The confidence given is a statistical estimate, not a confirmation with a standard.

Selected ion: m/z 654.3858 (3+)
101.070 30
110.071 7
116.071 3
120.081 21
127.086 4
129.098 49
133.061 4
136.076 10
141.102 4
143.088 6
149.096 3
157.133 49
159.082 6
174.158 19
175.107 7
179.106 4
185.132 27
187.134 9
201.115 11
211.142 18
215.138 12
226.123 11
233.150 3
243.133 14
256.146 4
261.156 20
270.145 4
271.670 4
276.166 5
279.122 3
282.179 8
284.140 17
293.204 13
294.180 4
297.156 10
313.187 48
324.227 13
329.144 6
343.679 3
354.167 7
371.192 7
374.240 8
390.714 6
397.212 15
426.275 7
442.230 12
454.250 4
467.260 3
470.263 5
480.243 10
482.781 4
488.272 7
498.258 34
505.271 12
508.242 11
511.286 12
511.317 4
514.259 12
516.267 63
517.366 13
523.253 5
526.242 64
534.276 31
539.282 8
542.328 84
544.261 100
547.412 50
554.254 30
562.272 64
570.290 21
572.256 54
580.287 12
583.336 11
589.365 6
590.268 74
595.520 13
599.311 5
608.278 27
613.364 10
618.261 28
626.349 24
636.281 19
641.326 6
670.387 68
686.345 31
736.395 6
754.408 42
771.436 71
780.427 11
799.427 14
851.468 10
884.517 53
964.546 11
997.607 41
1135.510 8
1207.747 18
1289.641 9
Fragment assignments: y2 +NK at 261.156 | y3 +I at 374.240 | y5 +PA at 542.328 | y5 2+ at 271.670 | y6 +A at 613.364 | y7 +G at 670.387 | y8 +T at 771.436 | y9 +L at 884.517 | y10 +I at 997.607 | y12 +PI at 1207.747 | b2 +AI at 185.132 | b3 +Q at 313.187 | b4 +I at 426.275 | b6 +EA at 626.349 | b7 +Q at 754.408 | b8 +P at 851.468 | b9 +I at 964.546 | b7-H2O at 736.395 | a2 at 157.133 | PAI internal at 282.179 | AQP internal at 297.156 | PII internal at 324.227 | EAQ internal at 329.144 | QIE internal at 371.192 | QIEA internal at 442.230 | immonium Q at 101.070
Peptide call: AIQIEAQPIILTGAPAINK (0.99)
Molecular formula: C89H153N23O26; Error: -0.1 ppm; Matched intensity: 36%; Backbone bonds with an ion: 14 of 18; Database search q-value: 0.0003; Order not shown by the fragments: A1-I2, E5-A6, P15-A16, N18-K19

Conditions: Peptides were generated by digestion with trypsin.